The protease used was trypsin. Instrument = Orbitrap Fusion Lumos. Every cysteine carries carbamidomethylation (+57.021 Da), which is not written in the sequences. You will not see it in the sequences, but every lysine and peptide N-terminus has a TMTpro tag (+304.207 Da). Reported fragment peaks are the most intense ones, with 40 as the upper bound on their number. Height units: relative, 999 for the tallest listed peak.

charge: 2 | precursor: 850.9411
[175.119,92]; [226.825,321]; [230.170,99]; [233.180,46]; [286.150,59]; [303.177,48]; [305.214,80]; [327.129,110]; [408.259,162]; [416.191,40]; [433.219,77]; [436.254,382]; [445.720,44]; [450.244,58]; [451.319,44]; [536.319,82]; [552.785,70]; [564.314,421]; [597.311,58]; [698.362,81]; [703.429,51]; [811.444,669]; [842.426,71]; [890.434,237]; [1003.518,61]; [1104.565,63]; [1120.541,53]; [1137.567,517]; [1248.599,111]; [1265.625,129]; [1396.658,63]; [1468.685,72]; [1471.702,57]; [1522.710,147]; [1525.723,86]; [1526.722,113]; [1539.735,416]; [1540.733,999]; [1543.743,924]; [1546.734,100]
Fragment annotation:
mz,ion
175.119,y_1 +R
303.177,y_2 +Q
450.244,y_3 +F
597.311,y_4 +F
698.362,y_5 +T
811.444,y_6 +I
1137.567,y_9 +PND
1265.625,y_10 +Q
436.254,b_1 +M
564.314,b_2 +Q
890.434,b_5 +PND
1003.518,b_6 +I
1104.565,b_7 +T
286.150,y_2-NH3
433.219,y_3-NH3
1120.541,y_9-NH3
1248.599,y_10-NH3
408.259,a_1
536.319,a_2
842.426,precursor-NH3 2+
327.129,internal PND
305.214,cleaved tag
Proposed peptide: MQPNDITFFQR [99%]
Mods: only the fixed ones
Theoretical neutral mass: 1699.8677 Da
Error: -0.0 ppm
Share of listed intensity explained: 50%
Bond coverage: 8 of 10
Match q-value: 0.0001
Stretches of unproven order: P3-D5